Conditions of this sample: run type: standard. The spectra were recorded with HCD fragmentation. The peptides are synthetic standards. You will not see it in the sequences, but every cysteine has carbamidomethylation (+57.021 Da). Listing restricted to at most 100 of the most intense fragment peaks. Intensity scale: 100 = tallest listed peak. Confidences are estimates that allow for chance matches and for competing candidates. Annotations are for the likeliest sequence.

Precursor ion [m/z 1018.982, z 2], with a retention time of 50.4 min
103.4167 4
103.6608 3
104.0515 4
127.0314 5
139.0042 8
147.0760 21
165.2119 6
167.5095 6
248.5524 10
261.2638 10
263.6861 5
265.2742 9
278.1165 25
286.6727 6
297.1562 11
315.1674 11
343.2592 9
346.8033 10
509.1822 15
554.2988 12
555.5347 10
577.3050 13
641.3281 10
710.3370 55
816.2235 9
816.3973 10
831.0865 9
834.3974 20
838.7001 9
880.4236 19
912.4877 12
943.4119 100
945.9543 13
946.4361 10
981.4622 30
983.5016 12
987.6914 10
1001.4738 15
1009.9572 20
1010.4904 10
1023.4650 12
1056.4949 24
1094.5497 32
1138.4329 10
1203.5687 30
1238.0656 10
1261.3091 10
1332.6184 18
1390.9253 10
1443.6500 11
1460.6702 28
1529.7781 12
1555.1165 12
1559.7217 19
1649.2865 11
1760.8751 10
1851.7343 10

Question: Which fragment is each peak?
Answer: 147.08 y1, 278.12 y2, 509.18 y4, 943.41 y8, 1056.49 y9, 1203.57 y10, 1332.62 y11, 1460.67 y12, 1559.72 y13, 315.17 b4, 577.31 b6, 834.40 b8, 981.46 b9, 1094.55 b10, 880.42 b16^2, 945.95 b17^2, 1443.65 y12-17, 297.16 b4-18, 816.40 b8-18, 1009.96 precursor-18^2, 104.05 imm(M)

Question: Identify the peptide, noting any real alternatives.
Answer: AAATYVQEFLPHSICAMQ
Confidence: near certain

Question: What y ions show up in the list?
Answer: y1, y2, y4, y8, y9, y10, y11, y12 and y13.